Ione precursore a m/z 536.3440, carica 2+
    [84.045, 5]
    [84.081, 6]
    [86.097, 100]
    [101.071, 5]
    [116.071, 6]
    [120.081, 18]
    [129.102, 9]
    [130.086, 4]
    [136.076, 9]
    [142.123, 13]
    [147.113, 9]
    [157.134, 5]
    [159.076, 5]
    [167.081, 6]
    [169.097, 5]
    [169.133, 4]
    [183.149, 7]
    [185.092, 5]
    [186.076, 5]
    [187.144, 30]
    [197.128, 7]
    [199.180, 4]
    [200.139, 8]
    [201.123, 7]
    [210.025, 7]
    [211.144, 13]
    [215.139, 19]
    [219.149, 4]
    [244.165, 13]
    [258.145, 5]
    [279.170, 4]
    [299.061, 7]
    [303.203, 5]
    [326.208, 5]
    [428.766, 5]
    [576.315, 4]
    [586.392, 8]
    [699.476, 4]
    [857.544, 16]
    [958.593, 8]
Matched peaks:
147.113 → y1+ +K
303.203 → y3+ +GV
586.392 → y6+ +GLL
699.476 → y7+ +I
857.544 → y9+ +GT
958.593 → y10+ +T
215.139 → b2+ +IT
129.102 → y1-H2O+
130.086 → y1-NH3+
197.128 → b2-H2O+
187.144 → a2+
244.165 → a3+
159.076 → int. TG
84.081 → immonium K-NH3
86.097 → immonium L/I
ID: ITGTIGLLGVK
Conf.: 0.99
Runners-up: none
Molecular formula: C49H90N12O14 | Share of listed intensity explained: 60% | Cleavages seen: 6 of 10 | Protein's organism: Porites lobata

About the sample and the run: Organism: Porites lobata. Recorded for this sample: material: coral fragment; extract: host S9 post-mitochondrial protein fraction, tryptic digest. Digestion enzyme: trypsin. The spectra come from Q Exactive, and fragmentation was by HCD.